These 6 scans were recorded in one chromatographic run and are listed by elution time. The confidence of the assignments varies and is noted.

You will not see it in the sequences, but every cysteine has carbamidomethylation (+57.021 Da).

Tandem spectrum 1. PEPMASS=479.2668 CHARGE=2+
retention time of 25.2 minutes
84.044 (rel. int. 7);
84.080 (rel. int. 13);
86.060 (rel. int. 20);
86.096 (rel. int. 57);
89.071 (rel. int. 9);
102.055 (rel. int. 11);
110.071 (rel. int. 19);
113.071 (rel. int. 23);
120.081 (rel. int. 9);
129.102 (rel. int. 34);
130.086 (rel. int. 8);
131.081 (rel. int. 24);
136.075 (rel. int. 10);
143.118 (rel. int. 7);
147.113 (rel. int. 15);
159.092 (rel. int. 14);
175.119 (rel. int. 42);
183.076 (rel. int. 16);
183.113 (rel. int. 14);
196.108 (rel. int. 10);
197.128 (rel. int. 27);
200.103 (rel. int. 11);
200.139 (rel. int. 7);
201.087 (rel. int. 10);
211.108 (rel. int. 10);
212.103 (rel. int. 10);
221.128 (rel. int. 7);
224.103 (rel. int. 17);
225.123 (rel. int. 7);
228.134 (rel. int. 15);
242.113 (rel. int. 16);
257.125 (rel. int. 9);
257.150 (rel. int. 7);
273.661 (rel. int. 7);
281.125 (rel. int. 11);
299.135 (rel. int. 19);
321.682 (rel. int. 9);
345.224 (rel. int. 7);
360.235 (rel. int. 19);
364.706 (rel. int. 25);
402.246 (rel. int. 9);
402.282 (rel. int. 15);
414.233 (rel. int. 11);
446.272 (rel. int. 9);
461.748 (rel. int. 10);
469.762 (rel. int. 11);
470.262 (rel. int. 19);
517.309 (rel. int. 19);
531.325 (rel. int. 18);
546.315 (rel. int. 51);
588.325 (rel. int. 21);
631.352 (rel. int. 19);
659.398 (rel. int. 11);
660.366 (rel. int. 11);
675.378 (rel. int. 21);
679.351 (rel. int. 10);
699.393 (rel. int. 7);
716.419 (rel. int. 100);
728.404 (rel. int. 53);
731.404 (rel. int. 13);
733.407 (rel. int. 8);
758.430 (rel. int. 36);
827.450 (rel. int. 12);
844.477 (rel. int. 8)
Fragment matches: none
Best hit: unassigned
Measured neutral mass: 956.519 Da

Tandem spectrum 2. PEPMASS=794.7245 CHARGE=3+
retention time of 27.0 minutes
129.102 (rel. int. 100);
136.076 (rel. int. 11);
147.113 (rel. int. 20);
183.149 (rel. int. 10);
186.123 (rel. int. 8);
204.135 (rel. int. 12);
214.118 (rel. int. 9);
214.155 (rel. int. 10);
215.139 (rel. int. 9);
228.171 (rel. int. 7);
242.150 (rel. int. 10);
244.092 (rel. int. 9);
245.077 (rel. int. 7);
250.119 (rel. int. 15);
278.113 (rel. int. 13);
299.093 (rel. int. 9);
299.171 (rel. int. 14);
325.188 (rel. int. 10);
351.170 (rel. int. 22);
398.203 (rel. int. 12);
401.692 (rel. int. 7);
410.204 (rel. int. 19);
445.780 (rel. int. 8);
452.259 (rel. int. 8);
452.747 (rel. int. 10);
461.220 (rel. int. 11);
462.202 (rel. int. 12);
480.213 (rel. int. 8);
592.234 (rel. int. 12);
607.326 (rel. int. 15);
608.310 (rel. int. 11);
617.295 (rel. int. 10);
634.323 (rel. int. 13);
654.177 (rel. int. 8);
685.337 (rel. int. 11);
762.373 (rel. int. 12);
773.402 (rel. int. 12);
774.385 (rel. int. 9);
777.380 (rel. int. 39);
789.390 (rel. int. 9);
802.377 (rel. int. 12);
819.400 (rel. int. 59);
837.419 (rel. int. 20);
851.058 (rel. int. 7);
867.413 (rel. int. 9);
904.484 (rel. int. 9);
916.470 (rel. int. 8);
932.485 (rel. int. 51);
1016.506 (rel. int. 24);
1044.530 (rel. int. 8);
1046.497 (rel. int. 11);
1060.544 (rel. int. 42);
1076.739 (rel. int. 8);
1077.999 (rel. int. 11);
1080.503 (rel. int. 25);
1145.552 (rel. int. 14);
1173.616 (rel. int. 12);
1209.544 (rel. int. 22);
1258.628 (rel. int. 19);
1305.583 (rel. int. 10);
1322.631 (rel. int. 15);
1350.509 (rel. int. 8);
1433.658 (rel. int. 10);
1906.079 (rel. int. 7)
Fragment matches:
mz,ion
147.113,y1+ +K
204.135,y2+ +G
351.170,y3+ +M(ox)
480.213,y4+ +Q(deam)
608.310,y5+ +K
837.419,y7+ +TQ
1080.503,y9+ +NE
1209.544,y10+ +E
1322.631,y11+ +L
1077.999,y18++
228.171,b2+ +KV
634.323,b5+ +NYE
762.373,b6+ +Q
819.400,b7+ +G
410.204,b7++
932.485,b8+ +I
1060.544,b9+ +Q
1173.616,b10+ +L
1016.506,b17++
129.102,y1-H2O+
186.123,y2-H2O+
462.202,y4-H2O+
1145.552,y10-CH4SO+
1258.628,y11-CH4SO+
1433.658,y12-NH3+
325.188,b3-NH3+
617.295,b5-NH3+
802.377,b7-NH3+
401.692,b7-NH3++
214.118,int VN
214.155,int IQ-CO
242.150,int IQ
244.092,int EN
250.119,int NY-CO
278.113,int NY
299.171,int QGI
136.076,imm. Y
Best hit: KVNYEQGIQLENETQKQ(deam)M(ox)GK (medium); alternatively KVNYEQGIQLENETQ(deam)KQM(ox)GK (very low)
Measured neutral mass: 2381.152 Da

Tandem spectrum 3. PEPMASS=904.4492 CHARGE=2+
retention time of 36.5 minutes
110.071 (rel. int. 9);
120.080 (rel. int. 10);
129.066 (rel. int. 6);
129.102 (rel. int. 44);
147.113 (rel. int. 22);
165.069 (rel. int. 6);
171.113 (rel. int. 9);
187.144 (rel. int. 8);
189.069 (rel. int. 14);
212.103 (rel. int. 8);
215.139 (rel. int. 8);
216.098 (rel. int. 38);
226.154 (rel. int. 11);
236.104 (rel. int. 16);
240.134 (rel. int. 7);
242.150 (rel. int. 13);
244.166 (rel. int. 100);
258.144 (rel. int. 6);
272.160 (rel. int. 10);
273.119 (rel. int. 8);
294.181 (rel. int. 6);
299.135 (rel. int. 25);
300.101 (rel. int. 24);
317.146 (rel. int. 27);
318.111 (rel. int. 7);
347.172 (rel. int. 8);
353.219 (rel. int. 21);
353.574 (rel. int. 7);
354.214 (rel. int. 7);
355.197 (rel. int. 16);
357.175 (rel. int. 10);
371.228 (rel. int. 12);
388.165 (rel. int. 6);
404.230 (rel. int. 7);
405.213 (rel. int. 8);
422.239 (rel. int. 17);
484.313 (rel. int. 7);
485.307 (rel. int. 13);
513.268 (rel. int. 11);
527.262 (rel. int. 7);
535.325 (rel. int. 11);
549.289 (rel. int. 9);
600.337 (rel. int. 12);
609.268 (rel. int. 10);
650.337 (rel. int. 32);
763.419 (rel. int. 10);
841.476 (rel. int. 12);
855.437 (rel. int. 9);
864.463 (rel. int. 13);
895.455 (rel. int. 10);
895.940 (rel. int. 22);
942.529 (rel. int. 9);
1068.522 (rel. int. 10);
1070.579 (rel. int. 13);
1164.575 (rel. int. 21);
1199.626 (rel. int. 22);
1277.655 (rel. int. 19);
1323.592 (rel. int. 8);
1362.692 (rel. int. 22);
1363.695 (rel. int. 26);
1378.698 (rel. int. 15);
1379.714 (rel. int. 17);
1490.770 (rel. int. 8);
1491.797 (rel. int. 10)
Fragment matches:
mz,ion
147.113,y1+ +K
244.166,y2+ +P
485.307,y4+ +LQ
600.337,y5+ +D
841.476,y7+ +LQ
942.529,y8+ +T
1070.579,y9+ +Q
1199.626,y10+ +E
1362.692,y11+ +Y
1490.770,y12+ +K
318.111,b2+ +(ac)-M(ox)Q
609.268,b4+ +KY
1323.592,b10+
129.102,y1-H2O+
226.154,y2-H2O+
354.214,y3-H2O+
355.197,y3-NH3+
300.101,b2-H2O+
895.940,parent-NH3++
357.175,int LQD
1363.695,y11+ 13C
Best hit: (ac)-M(ox)QKYEQTLQDLQPK (fairly high)
Calculated monoisotopic mass: 1806.8822 Da; Measured neutral mass: 1806.884 Da

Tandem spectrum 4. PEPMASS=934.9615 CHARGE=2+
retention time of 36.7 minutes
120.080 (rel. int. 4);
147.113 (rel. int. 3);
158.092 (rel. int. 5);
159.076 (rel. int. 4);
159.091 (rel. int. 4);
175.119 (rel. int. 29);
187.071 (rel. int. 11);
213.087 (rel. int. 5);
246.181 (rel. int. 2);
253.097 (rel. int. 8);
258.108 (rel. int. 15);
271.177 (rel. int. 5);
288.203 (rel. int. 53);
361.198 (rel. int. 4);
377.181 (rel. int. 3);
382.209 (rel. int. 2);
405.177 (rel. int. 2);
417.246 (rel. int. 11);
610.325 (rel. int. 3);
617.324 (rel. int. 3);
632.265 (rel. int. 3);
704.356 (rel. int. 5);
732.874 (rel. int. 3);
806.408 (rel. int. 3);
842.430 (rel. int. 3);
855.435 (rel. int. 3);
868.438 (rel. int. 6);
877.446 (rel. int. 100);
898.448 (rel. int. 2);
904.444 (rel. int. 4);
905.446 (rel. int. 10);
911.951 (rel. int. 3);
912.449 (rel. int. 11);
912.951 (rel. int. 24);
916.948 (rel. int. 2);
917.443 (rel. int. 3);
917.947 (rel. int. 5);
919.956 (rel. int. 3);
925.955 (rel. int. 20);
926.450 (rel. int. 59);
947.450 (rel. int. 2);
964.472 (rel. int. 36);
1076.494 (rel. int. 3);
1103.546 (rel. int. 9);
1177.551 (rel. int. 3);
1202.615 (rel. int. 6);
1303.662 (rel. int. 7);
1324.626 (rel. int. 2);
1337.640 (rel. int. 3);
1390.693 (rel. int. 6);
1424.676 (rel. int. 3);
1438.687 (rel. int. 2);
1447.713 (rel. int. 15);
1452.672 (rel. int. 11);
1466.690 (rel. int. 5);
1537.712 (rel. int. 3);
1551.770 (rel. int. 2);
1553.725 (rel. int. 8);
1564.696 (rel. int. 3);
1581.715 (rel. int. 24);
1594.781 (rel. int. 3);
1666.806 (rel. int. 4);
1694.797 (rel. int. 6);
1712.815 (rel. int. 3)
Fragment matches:
mz,ion
175.119,y1+ +R
288.203,y2+ +L
417.246,y3+ +E
617.324,y5+ +AE
704.356,y6+ +S
964.472,y8+ +PY
610.325,y10++ +VR
732.874,y13++ +GST
806.408,y14++ +F
877.446,y16++ +AA
187.071,b2+ +N(deam)A
258.108,b3+ +A
405.177,b4+ +F
905.446,b9+
1452.672,b14+
1581.715,b15+ +E
1694.797,b16+ +L
158.092,y1-NH3+
271.177,y2-NH3+
947.450,y8-NH3+
1103.546,y9-NH3+
1202.615,y10-NH3+
1303.662,y11-NH3+
1390.693,y12-NH3+
1447.713,y13-NH3+
1594.781,y14-NH3+
868.438,y16-H2O++
632.265,b7-H2O+
1564.696,b15-NH3+
159.076,a2+
377.181,a4+
1424.676,a14+
1553.725,a15+
1666.806,a16+
925.955,parent-H2O++
926.450,parent-NH3++
120.080,imm. F
Best hit: N(deam)AAFGSTVRPYSAEELR (high)
Calculated monoisotopic mass: 1867.9064 Da; Measured neutral mass: 1867.908 Da

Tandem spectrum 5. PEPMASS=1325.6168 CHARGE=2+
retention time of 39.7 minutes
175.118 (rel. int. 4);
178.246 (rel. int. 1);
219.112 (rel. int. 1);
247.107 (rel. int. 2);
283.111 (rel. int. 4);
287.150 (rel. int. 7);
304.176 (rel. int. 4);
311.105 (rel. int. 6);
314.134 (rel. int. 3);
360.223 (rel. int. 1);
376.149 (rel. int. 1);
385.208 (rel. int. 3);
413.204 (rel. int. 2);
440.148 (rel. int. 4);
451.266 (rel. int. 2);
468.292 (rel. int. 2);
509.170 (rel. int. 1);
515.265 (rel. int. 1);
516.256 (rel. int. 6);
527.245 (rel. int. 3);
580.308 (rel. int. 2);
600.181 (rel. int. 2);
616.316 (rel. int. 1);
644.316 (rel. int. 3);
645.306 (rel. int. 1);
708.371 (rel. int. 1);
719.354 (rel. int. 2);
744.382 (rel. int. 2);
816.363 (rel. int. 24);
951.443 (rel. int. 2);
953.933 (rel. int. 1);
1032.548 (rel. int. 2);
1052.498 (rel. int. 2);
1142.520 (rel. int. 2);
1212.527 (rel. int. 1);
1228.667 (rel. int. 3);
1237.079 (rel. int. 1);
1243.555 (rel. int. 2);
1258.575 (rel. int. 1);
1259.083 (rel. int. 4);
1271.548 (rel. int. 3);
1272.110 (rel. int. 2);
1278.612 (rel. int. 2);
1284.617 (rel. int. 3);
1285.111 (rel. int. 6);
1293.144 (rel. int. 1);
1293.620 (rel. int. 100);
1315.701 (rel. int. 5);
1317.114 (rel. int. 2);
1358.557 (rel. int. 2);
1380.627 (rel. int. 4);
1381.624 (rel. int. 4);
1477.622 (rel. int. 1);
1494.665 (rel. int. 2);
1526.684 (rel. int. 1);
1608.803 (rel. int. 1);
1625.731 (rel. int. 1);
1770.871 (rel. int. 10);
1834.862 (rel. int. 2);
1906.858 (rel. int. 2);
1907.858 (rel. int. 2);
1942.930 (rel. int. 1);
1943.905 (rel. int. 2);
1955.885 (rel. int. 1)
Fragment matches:
mz,ion
175.118,y1+ +R
1834.862,y16+
304.176,b2+ +FR
516.256,b4+ +PN(deam)
645.306,b5+ +E
816.363,b7+ +GN
1271.548,b10+ +YYE
1358.557,b11+ +S
1625.731,b14+ +PVA
1955.885,b18+
468.292,y4-CH4SO+
515.265,y4-NH3+
1032.548,y10-CH4SO+
1228.667,y12-CH4SO+
1315.701,y13-CH4SO+
1770.871,y16-CH4SO+
1243.555,y22-NH3++
287.150,b2-NH3+
1293.620,parent-CH4SO++
1317.114,parent-NH3++
314.134,int ESP
413.204,int ESPV
Best hit: FRPN(deam)EGNYYESPVATASAYPLM(ox)R (medium); alternatively FRPNEGN(deam)YYESPVATASAYPLM(ox)R (very low)
Species: Prevotella intermedia; Measured neutral mass: 2649.219 Da

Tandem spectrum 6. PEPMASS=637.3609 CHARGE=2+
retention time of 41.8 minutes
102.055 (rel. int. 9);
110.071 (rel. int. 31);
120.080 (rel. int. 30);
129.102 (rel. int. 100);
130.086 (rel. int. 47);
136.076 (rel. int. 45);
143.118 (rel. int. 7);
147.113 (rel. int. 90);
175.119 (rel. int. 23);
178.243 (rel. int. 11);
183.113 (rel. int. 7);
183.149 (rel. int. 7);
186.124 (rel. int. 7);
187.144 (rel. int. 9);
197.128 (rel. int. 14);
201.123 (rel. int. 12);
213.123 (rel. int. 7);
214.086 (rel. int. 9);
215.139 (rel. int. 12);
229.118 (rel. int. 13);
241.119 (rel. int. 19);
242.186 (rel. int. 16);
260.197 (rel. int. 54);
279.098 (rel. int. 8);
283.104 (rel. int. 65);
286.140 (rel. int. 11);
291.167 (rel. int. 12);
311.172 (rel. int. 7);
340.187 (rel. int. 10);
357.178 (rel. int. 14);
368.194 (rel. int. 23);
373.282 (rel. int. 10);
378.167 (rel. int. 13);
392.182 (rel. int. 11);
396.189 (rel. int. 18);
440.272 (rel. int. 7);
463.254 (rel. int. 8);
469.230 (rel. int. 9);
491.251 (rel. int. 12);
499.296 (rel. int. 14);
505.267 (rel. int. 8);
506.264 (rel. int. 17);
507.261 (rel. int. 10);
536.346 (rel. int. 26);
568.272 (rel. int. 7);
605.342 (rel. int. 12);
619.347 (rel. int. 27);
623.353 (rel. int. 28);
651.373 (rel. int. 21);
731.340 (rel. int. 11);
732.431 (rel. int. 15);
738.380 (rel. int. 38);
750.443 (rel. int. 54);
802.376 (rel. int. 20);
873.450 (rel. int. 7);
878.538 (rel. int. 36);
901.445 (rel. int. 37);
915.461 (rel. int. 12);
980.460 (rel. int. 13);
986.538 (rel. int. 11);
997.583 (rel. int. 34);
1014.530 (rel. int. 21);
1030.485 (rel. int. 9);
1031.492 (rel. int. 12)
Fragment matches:
mz,ion
147.113,y1+ +K
260.197,y2+ +L
373.282,y3+ +L
536.346,y4+ +Y
651.373,y5+ +D
750.443,y6+ +V
878.538,y7+ +K
283.104,b3+ +(pyro)-EGN
396.189,b4+ +L
623.353,b6+ +KV
738.380,b7+ +D
901.445,b8+ +Y
1014.530,b9+ +L
129.102,y1-H2O+
130.086,y1-NH3+
242.186,y2-H2O+
732.431,y6-H2O+
507.261,b5-NH3+
605.342,b6-H2O+
368.194,a4+
873.450,a8+
986.538,a9+
279.098,int DY
378.167,int VDY
392.182,int DYL
491.251,int VDYL
505.267,int DYLL
506.264,int KVDY
102.055,imm. E
136.076,imm. Y
Best hit: (pyro)-EGNLKVDYLLK (medium)
Measured neutral mass: 1272.707 Da

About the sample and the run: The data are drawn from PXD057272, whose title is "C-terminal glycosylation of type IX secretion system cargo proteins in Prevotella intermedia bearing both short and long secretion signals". The sample was taken from Prevotella intermedia ATCC 25611 = DSM 20706. Recorded for this sample: strain: ATCC 25611; medium: brain-heart infusion and tryptic soy broth with hemin, vitamin K and cysteine; time: 24 h growth. Cleavage enzyme: trypsin. The spectra were recorded on Orbitrap Fusion Lumos.